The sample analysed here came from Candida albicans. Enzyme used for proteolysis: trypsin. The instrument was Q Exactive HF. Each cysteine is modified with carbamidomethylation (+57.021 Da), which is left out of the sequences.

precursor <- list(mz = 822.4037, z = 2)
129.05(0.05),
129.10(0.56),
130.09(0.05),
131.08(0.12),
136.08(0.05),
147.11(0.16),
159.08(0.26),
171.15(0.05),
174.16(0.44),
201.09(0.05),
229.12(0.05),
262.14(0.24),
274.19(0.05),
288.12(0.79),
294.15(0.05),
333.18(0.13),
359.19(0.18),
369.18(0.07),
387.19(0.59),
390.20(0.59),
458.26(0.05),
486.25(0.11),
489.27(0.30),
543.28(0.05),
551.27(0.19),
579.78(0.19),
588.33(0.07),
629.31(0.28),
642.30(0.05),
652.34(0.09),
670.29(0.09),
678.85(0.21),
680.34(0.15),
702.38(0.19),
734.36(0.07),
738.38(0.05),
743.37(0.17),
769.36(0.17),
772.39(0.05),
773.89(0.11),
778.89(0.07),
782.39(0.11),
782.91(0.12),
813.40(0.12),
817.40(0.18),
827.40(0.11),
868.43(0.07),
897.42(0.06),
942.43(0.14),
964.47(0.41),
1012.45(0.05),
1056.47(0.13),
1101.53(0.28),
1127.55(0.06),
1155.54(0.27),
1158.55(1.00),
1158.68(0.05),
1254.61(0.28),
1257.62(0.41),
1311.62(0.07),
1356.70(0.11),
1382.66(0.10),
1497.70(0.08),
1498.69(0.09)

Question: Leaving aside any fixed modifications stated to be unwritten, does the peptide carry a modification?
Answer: No modification to report.

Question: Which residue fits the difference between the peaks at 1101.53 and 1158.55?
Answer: A residue mass of 57.02, that of glycine (G), matches the observed gap of 57.02.

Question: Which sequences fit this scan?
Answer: SAEVVGHFDNVVGADK, 99%

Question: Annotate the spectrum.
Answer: y11 1158.55; b3 288.12; y4 390.20; b4 387.19; y1-H2O 129.10; y9 964.47; y12 1257.62; y5 489.27; y12^2 629.31; b12 1254.61; y10 1101.53; b11 1155.54; b2 159.08; y2 262.14; y13^2 678.85; y10^2 551.27; y11^2 579.78; y7 702.38; a4 359.19; y8 817.40; y14^2 743.37; y1 147.11; b7 680.34; b9 942.43; b10 1056.47; y3 333.18; a2 131.08; precursor-H2O^2 813.40; b5 486.25; y13 1356.70; b8 827.40; b14 1382.66; b15 M+1 1498.69; a7 652.34; b15 1497.70; y14-H2O^2 734.36; y6 588.33; y15^2 778.89; b4-H2O 369.18; b13 1311.62; a11 1127.55; b6 543.28; internal-EV 229.12; internal-VGH 294.15; a5 458.26; internal-AE 201.09; y1-NH3 130.09

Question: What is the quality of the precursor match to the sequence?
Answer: The calculated value is m/z 822.4048, and the resulting error is -1.4 ppm.

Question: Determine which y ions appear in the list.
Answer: y1, y2, y3, y4, y5, y6, y7, y8, y9, y10, y11, y12, y13, y14 and y15.